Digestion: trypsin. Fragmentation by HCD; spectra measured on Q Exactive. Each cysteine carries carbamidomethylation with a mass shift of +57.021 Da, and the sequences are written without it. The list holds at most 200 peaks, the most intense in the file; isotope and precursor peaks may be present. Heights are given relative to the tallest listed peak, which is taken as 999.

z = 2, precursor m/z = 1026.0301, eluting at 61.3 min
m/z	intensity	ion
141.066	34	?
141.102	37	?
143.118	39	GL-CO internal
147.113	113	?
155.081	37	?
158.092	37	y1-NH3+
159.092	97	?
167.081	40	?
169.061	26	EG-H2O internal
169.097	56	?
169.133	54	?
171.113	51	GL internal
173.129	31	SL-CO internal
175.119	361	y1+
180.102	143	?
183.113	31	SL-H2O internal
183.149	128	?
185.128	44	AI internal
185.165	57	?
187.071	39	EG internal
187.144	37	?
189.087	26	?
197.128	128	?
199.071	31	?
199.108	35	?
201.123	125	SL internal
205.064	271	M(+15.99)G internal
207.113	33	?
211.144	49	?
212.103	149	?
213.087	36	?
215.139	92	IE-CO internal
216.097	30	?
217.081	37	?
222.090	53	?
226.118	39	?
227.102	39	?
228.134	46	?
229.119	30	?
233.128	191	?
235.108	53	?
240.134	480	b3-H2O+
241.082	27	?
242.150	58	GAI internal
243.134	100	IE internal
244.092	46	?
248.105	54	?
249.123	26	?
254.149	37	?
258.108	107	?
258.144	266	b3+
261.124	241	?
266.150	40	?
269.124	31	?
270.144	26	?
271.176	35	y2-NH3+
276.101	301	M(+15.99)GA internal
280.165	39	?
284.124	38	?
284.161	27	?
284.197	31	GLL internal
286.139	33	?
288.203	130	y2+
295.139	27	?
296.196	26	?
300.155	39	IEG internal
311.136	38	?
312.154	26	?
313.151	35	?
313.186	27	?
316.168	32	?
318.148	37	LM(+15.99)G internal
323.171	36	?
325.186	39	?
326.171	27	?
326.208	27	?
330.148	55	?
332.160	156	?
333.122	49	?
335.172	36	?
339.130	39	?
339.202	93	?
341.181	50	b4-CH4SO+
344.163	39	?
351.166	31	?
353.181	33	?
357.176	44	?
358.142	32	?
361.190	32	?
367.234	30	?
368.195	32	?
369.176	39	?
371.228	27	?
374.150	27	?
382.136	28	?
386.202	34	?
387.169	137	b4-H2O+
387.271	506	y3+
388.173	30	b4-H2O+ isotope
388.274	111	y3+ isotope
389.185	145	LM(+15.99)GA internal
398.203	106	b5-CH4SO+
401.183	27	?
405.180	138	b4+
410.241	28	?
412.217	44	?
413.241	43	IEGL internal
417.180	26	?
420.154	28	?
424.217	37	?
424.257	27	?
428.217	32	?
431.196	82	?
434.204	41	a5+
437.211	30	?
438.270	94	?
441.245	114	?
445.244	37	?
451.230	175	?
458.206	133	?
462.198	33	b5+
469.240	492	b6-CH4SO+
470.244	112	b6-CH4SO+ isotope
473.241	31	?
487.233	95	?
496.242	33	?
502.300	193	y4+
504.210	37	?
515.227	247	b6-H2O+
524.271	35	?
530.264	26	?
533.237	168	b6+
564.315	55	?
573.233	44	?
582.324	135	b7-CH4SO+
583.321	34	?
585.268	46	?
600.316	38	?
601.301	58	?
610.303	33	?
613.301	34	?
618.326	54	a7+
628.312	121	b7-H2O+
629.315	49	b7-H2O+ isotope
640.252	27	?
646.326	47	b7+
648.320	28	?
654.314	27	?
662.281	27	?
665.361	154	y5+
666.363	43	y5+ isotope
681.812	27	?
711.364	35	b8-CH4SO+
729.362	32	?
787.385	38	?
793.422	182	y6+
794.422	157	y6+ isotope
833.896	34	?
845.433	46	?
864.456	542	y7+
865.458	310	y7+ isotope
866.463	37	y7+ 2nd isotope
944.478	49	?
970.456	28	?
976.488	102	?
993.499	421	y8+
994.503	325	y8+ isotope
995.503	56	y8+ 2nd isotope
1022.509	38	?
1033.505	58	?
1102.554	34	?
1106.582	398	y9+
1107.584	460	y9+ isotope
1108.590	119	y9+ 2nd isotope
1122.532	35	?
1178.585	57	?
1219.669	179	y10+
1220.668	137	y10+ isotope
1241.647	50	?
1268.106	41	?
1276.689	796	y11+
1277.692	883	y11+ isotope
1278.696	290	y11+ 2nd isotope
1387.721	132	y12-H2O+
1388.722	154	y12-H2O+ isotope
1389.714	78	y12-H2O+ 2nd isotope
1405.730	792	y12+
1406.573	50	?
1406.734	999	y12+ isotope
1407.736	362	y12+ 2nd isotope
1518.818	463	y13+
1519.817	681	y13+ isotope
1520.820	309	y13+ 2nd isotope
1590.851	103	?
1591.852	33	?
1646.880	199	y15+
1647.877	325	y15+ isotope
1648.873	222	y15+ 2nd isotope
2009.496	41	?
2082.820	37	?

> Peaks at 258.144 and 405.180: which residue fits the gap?
That is a gap of 147.036, so it matches methionine (M) with oxidation (residue mass 147.035).

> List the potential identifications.
GSLM(+15.99)GAIEGLLEAQYDVLR
Certainty: 99%

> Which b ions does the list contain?
b3, b4, b5, b6 and b7.

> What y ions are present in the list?
y1, y2, y3, y4, y5, y6, y7, y8, y9, y10, y11, y12, y13 and y15.

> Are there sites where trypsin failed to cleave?
Missed cleavages: none.